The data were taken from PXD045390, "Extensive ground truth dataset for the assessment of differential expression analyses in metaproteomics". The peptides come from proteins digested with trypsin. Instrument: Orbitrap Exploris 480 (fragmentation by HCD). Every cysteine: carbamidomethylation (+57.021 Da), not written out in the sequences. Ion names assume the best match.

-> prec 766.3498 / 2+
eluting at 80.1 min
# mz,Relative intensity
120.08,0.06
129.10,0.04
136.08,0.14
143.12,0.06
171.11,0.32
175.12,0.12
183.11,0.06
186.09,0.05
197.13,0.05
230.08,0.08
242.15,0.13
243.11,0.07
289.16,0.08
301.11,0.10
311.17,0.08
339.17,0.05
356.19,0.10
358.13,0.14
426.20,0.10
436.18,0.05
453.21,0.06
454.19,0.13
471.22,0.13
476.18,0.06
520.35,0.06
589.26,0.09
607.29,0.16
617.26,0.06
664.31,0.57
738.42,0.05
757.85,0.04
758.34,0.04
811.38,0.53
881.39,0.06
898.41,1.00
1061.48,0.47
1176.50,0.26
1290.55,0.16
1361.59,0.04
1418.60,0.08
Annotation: y1 +R 175.12, y2 +N 289.16, y5 +GNF 607.29, y6 +G 664.31, y7 +F 811.38, y8 +S 898.41, y9 +Y 1061.48, y10 +D 1176.50, y11 +N 1290.55, y12 +A 1361.59, y13 +G 1418.60, b2 +LG 171.11, b3 +A 242.15, b4 +N 356.19, b5 +D 471.22, y8-NH3 881.39, b4-NH3 339.17, b5-H2O 453.21, b5-NH3 454.19, b6-NH3 617.26, a2 143.12, AN internal 186.09, ND internal 230.08, GAN internal 243.11, AND internal 301.11, GAND internal 358.13, immonium F 120.08, immonium Y 136.08
Peptide matches:
  LGANDYSFGGNFNR [very high]
Mods: none | Formula: C67H94N20O22 | Mass error: -0.1 ppm | Bonds covered: 11 of 13 | Order not shown by the fragments: G10-F12